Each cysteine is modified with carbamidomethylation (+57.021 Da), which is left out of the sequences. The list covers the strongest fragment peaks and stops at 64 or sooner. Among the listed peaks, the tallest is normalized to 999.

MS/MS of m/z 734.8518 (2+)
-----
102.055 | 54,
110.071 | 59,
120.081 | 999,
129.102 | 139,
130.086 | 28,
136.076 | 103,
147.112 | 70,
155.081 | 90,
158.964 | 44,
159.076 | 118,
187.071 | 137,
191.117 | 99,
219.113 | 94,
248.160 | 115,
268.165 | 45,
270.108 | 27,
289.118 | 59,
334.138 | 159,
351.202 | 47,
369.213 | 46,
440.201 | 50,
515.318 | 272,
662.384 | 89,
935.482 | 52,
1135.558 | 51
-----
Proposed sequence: DAFAESADFPGITK
Estimated confidence: 0.99
Other possibilities: none
Mods: none | Chemical formula: C66H97N15O23 | Bonds covered: 7 of 13 | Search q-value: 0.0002 | Protein: Thyroxine-binding globulin (Serpina7, P35577) | Taxon: Rattus norvegicus | Precursor neutral mass: 1467.689 Da | Stretches of unproven order: D1-A2, A4-E5, S6-D8, P10-I12
Marked peaks: 147.11: y1, 248.16: y2, 515.32: y5, 662.38: y6, 935.48: y9, 1135.56: y11, 187.07: b2, 334.14: b3, 129.10: y1-H2O, 130.09: y1-NH3, 159.08: a2, 155.08: internal-PG, 191.12: internal-AF-CO, 219.11: internal-AF, 268.17: internal-PGI, 369.21: internal-PGIT, 102.06: imm. E, 120.08: imm. F

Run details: Source organism: Rattus norvegicus. Recorded for this sample: method: nanoLC-MS/MS, data-dependent acquisition, label-free. Digest: trypsin.